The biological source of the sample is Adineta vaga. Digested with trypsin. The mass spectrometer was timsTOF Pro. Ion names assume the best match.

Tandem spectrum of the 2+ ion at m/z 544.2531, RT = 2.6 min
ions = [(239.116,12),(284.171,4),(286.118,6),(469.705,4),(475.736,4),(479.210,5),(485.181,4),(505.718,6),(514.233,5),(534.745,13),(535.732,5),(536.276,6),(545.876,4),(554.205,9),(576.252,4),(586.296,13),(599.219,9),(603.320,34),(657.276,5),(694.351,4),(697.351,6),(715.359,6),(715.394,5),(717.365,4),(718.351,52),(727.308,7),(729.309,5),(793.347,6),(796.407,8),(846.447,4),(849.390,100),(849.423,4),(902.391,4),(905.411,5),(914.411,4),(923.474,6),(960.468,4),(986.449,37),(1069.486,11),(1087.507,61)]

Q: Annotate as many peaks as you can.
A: b2 (239.116), b4 (485.181), prec-NH3++ (535.732), y5-NH3 (586.296), b5 (599.219), y5 (603.320), y6 (718.351), y7 (849.390), y8 (986.449)

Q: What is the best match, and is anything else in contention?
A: {"THMDNVNTR": "99%"}